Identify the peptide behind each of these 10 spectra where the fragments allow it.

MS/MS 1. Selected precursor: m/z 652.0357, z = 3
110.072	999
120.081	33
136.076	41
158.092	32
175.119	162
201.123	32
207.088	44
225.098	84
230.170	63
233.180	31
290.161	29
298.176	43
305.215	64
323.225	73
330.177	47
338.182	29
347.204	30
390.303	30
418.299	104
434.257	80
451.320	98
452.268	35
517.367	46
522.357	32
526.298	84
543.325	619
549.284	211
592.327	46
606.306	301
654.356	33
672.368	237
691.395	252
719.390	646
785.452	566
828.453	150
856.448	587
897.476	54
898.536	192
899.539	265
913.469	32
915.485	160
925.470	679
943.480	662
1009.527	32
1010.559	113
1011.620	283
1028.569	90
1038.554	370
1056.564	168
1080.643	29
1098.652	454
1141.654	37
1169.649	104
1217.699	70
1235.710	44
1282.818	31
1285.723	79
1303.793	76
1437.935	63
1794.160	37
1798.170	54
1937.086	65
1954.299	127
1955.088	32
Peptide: [+304.2071]-EN[+0.9840]GIHSLIIEPVTAR (prob. 0.99)
PTMs: a TMTpro tag on the N-terminus and deamidation on N2 | Backbone bonds with an ion: 12 of 14 | Residues whose order the peaks leave open: P11-V12, T13-A14
Interpreted peaks:
175.12: y1 +R
347.20: y3 +TA
543.33: y5 +PV
672.37: y6 +E
785.45: y7 +I
898.54: y8 +I
1011.62: y9 +L
1098.65: y10 +S
1235.71: y11 +H
434.26: b1 +[+304.2071]-E
549.28: b2 +N[+0.9840]
606.31: b3 +G
719.39: b4 +I
856.45: b5 +H
943.48: b6 +S
1056.56: b7 +L
1169.65: b8 +I
158.09: y1-NH3
330.18: y3-NH3
526.30: y5-NH3
654.36: y6-H2O
1080.64: y10-H2O
1217.70: y11-H2O
925.47: b6-H2O
1038.55: b7-H2O
691.40: a4
828.45: a5
915.49: a6
1028.57: a7
1141.65: a8
201.12: SL internal
207.09: HS-H2O internal
225.10: HS internal
298.18: PVT internal
338.18: IHS internal
110.07: H immonium
305.22: cleaved tag

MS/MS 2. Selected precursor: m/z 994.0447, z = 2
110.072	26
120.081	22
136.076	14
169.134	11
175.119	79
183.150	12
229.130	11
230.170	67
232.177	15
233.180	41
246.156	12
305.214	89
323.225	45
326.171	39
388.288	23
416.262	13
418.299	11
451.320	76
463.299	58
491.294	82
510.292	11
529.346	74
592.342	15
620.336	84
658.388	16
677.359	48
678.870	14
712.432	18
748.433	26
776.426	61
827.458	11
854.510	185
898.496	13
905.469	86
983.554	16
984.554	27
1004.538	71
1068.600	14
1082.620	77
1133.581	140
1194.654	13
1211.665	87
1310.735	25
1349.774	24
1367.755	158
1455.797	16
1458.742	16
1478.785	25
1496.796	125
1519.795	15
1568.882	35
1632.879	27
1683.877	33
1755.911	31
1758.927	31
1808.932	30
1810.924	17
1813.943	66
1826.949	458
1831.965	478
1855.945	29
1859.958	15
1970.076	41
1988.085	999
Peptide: [+304.2071]-WEGVEVEPVQ[+0.9840]LAVAR (prob. 0.99)
PTMs: a TMTpro tag on the N-terminus and deamidation on Q10 | Backbone bonds with an ion: 12 of 14 | Residues whose order the peaks leave open: P8-V9, A12-V13
Interpreted peaks:
175.12: y1 +R
246.16: y2 +A
416.26: y4 +AV
529.35: y5 +L
658.39: y6 +Q[+0.9840]
854.51: y8 +PV
983.55: y9 +E
1082.62: y10 +V
1211.67: y11 +E
1310.74: y12 +V
1367.76: y13 +G
1496.80: y14 +E
491.29: b1 +[+304.2071]-W
620.34: b2 +E
677.36: b3 +G
776.43: b4 +V
905.47: b5 +E
1004.54: b6 +V
1133.58: b7 +E
1458.74: b10 +PVQ[+0.9840]
229.13: y2-NH3
1478.79: y14-H2O
463.30: a1
592.34: a2
748.43: a4
326.17: VEP internal
510.29: PVQ[+0.9840]LA internal
305.21: cleaved tag

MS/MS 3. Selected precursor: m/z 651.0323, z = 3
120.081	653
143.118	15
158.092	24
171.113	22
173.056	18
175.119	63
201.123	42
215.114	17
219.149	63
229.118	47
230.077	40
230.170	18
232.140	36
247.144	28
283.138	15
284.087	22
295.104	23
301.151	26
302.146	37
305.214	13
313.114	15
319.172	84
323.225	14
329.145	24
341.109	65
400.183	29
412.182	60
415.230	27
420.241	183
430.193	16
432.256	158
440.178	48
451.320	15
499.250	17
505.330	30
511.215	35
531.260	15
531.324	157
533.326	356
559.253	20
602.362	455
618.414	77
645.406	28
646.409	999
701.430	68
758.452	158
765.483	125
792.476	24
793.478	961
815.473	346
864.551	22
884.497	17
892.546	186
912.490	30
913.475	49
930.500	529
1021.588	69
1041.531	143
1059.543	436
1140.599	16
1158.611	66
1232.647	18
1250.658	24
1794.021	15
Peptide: [+304.2071]-DLLFVEN[+0.9840]GGVAVLSGR (prob. 0.99)
PTMs: a TMTpro tag on the N-terminus and deamidation on N7 | Backbone bonds with an ion: 15 of 15 | Residues whose order the peaks leave open: none
Interpreted peaks:
175.12: y1 +R
232.14: y2 +G
319.17: y3 +S
432.26: y4 +L
531.32: y5 +V
602.36: y6 +A
701.43: y7 +V
758.45: y8 +G
815.47: y9 +G
930.50: y10 +N[+0.9840]
1059.54: y11 +E
1158.61: y12 +V
420.24: b1 +[+304.2071]-D
533.33: b2 +L
646.41: b3 +L
793.48: b4 +F
892.55: b5 +V
1021.59: b6 +E
1250.66: b9 +N[+0.9840]GG
158.09: y1-NH3
215.11: y2-NH3
302.15: y3-NH3
415.23: y4-NH3
912.49: y10-H2O
913.48: y10-NH3
1041.53: y11-H2O
1140.60: y12-H2O
1232.65: b9-H2O
505.33: a2
618.41: a3
765.48: a4
864.55: a5
143.12: VA-CO internal
171.11: VA internal
173.06: N[+0.9840]G internal
201.12: LS internal
219.15: FV-CO internal
229.12: VE internal
230.08: N[+0.9840]GG internal
247.14: FV internal
329.15: N[+0.9840]GGV internal
120.08: F immonium
305.21: cleaved tag

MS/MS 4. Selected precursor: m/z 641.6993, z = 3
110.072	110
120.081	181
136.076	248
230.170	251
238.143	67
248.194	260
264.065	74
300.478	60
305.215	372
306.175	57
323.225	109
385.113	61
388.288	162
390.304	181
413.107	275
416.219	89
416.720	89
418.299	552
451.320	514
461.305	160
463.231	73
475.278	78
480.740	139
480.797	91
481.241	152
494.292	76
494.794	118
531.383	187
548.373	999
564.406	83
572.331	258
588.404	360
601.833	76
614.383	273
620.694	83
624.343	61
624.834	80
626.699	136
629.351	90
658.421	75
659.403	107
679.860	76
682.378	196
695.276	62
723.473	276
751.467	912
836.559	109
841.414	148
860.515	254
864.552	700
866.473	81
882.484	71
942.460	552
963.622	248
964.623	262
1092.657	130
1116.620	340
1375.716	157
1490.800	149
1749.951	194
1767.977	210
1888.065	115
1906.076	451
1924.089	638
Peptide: [+304.2071]-ILGYIVEMQPK[+304.2071] + an aluminium ion in place of three protons (+23.958 Da) (site open) (prob. 0.90)
Interpreted peaks:
451.32: y1 +K[+304.2071]
548.37: y2 +P
480.74: y5 2+ +E[+23.9581]MQ
418.30: b1 +[+304.2071]-I
531.38: b2 +L
588.40: b3 +G
751.47: b4 +Y
864.55: b5 +I
963.62: b6 +V
1116.62: b7 +E[+23.9581]
1375.72: b9 +MQ
658.42: y3-H2O
659.40: y3-NH3
942.46: y5-H2O
390.30: a1
723.47: a4
836.56: a5
413.11: E[+23.9581]MQ internal
136.08: Y immonium
305.22: cleaved tag
481.24: y5 2+ iso1
964.62: b6 iso1

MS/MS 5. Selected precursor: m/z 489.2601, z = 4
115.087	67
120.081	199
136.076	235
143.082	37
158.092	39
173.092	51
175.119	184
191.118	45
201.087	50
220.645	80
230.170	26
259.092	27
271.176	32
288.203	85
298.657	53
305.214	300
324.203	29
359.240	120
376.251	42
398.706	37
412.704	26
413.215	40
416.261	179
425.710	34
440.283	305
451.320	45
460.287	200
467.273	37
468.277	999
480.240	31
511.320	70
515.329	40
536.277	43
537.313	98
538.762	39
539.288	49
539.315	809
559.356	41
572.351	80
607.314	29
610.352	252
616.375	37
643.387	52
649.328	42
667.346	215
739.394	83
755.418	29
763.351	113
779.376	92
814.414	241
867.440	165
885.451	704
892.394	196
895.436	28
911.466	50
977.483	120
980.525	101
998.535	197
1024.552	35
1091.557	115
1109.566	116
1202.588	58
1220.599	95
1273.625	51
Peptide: [+304.2071]-YAAEEIAFATVTALR with an aluminium ion in place of three protons (+23.958 Da); the site is not settled (prob. 0.90)
Interpreted peaks:
175.12: y1 +R
288.20: y2 +L
359.24: y3 +A
460.29: y4 +T
559.36: y5 +V
468.28: b1 +[+304.2071]-Y
539.32: b2 +A
610.35: b3 +A
763.35: b4 +E[+23.9581]
892.39: b5 +E
158.09: y1-NH3
271.18: y2-NH3
440.28: a1
511.32: a2
115.09: AA-CO internal
143.08: AA internal
173.09: AT internal
120.08: F immonium
136.08: Y immonium
305.21: cleaved tag

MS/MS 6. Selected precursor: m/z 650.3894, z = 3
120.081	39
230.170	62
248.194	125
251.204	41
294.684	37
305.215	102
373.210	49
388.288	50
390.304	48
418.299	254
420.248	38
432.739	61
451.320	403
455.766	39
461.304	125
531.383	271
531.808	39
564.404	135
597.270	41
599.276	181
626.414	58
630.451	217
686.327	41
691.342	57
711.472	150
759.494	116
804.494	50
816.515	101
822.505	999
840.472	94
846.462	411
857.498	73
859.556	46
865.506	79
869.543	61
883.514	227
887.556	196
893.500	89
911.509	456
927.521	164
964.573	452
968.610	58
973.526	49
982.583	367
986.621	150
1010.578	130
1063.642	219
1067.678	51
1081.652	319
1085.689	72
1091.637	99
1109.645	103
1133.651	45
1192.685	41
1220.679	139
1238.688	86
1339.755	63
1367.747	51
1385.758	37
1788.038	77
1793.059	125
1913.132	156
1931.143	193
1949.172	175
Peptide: [+304.2071]-LIVEGAVVEFIK[+304.2071] + an aluminium ion in place of three protons (+23.958 Da) (site open) (prob. 0.90)
Interpreted peaks:
451.32: y1 +K[+304.2071]
564.40: y2 +I
711.47: y3 +F
432.74: y4 2+ +E[+23.9581]
531.81: y6 2+ +VV
1133.65: y7 +A
418.30: b1 +[+304.2071]-L
531.38: b2 +I
630.45: b3 +V
759.49: b4 +E
816.52: b5 +G
887.56: b6 +A
986.62: b7 +V
1085.69: b8 +V
1238.69: b9 +E[+23.9581]
1385.76: b10 +F
846.46: y4-H2O
869.54: b6-H2O
968.61: b7-H2O
1067.68: b8-H2O
1220.68: b9-H2O
1367.75: b10-H2O
390.30: a1
859.56: a6
120.08: F immonium
305.22: cleaved tag

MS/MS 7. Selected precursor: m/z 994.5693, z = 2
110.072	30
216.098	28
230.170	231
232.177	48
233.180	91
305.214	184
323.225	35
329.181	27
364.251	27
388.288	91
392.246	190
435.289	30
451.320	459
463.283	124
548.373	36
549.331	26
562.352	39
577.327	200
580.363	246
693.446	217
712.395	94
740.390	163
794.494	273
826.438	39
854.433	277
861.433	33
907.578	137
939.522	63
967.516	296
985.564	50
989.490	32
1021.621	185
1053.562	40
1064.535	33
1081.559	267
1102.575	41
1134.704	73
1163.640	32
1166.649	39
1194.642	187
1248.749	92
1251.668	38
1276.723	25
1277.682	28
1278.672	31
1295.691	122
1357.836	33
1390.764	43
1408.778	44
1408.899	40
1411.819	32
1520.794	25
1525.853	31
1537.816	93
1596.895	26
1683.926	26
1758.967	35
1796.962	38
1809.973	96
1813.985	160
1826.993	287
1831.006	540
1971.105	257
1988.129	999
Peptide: [+304.2071]-SANYNLNLTLQ[+0.9840]K[+304.2071] (prob. 0.99)
PTMs: a TMTpro tag on the N-terminus, deamidation on Q11 and a TMTpro tag on K12 | Backbone bonds with an ion: 11 of 11 | Residues whose order the peaks leave open: none
Interpreted peaks:
451.32: y1 +K[+304.2071]
580.36: y2 +Q[+0.9840]
693.45: y3 +L
794.49: y4 +T
907.58: y5 +L
1021.62: y6 +N
1134.70: y7 +L
1248.75: y8 +N
1411.82: y9 +Y
1525.85: y10 +N
1596.90: y11 +A
392.25: b1 +[+304.2071]-S
463.28: b2 +A
577.33: b3 +N
740.39: b4 +Y
854.43: b5 +N
967.52: b6 +L
1081.56: b7 +N
1194.64: b8 +L
1295.69: b9 +T
1408.78: b10 +L
1537.82: b11 +Q[+0.9840]
562.35: y2-H2O
1064.54: b7-NH3
1277.68: b9-H2O
1278.67: b9-NH3
1390.76: b10-H2O
1520.79: b11-NH3
364.25: a1
435.29: a2
549.33: a3
712.40: a4
826.44: a5
939.52: a6
1053.56: a7
1166.65: a8
985.56: p-H2O 2+
1988.13: p
329.18: NLT internal
305.21: cleaved tag

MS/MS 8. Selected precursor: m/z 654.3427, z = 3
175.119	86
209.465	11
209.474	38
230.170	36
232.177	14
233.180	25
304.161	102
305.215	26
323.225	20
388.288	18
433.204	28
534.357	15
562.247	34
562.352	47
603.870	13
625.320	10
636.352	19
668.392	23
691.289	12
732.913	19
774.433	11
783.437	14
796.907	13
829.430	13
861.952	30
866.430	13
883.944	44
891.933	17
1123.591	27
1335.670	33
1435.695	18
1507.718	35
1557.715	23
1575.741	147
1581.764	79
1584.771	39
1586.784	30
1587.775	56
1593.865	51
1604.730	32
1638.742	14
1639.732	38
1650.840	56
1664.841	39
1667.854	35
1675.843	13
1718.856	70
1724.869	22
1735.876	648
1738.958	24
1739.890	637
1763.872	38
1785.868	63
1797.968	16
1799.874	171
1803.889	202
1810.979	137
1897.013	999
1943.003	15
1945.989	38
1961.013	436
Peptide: K[+304.2071]EM[+15.9949]EK[+304.2071]EEEER (prob. 0.80); or [+304.2071]-KEM[+15.9949]EK[+304.2071]EEEER (prob. 0.10)
Positional isomers that this scan does not fully resolve.
Interpreted peaks for the leading candidate:
175.12: y1 +R
304.16: y2 +E
433.20: y3 +E
562.25: y4 +E
691.29: y5 +E
1123.59: y6 +K[+304.2071]
562.35: b2 +K[+304.2071]E
829.43: b8 2+
1335.67: y8-CH4SO
774.43: b4-CH4SO
1593.87: b8-CH4SO
534.36: a2
1961.01: p
305.22: cleaved tag

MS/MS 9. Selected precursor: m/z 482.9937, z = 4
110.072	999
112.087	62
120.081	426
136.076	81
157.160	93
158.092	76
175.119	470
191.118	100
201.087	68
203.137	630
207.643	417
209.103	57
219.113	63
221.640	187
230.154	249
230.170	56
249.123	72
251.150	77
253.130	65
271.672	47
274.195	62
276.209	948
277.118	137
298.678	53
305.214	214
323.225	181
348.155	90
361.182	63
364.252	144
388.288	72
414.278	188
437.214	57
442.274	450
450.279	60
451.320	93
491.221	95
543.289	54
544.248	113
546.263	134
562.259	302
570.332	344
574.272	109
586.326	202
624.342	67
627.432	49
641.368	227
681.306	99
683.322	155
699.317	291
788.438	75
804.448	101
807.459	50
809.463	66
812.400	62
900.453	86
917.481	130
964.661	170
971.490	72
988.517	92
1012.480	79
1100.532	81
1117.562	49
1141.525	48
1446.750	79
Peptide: [+304.2071]-HQAFEAELH[+15.9949]ANADR (prob. 0.30)
Interpreted peaks:
175.12: y1 +R
361.18: y3 +AD
546.26: y5 +AN
699.32: y6 +H[+15.9949]
812.40: y7 +L
1012.48: y9 +AE
1141.53: y10 +E
442.27: b1 +[+304.2071]-H
221.64: b1 2+
570.33: b2 +Q
641.37: b3 +A
788.44: b4 +F
917.48: b5 +E
988.52: b6 +A
1117.56: b7 +E
158.09: y1-NH3
681.31: y6-H2O
562.26: y10-H2O 2+
624.34: b3-NH3
900.45: b5-NH3
971.49: b6-NH3
1100.53: b7-NH3
414.28: a1
191.12: AF-CO internal
201.09: EA internal
219.11: AF internal
249.12: FE-CO internal
277.12: FE internal
348.16: AFE internal
110.07: H immonium
112.09: R-NH3 immonium
120.08: F immonium
305.21: cleaved tag

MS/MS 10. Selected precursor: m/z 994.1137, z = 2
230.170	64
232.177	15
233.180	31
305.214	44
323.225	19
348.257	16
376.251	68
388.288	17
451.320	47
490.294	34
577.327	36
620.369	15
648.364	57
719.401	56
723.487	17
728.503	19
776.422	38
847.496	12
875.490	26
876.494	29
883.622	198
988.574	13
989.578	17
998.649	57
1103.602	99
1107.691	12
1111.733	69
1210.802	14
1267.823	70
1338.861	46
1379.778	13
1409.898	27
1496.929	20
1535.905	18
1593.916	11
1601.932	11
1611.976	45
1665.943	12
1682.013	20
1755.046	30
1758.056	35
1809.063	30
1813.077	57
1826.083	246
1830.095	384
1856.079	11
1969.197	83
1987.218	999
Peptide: [+304.2071]-ANSAAGVLDK[+304.2071]K[+304.2071] with an M+1 precursor (prob. 0.99)
PTMs: a TMTpro tag on the N-terminus, a TMTpro tag on K10 and a TMTpro tag on K11 | Backbone bonds with an ion: 10 of 10 | Residues whose order the peaks leave open: none
Interpreted peaks:
451.32: y1 +K[+304.2071]
883.62: y2 +K[+304.2071]
998.65: y3 +D
1111.73: y4 +L
1210.80: y5 +V
1267.82: y6 +G
1338.86: y7 +A
1409.90: y8 +A
1496.93: y9 +S
376.25: b1 +[+304.2071]-A
490.29: b2 +N
577.33: b3 +S
648.36: b4 +A
719.40: b5 +A
776.42: b6 +G
875.49: b7 +V
988.57: b8 +L
1103.60: b9 +D
1535.91: b10 +K[+304.2071]
348.26: a1
620.37: a4
847.50: a7
305.21: cleaved tag
876.49: b7 iso1
989.58: b8 iso1

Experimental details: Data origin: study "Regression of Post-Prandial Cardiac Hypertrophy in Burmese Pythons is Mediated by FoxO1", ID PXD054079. Derived from Python bivittatus. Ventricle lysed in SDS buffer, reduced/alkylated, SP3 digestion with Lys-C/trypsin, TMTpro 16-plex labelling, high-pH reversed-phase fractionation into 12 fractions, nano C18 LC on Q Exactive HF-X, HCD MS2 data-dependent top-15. The proteins were cleaved with trypsin. These spectra were measured on Q Exactive HF-X. Fragment peaks have been charge-reduced to 1+ wherever their charge could be determined.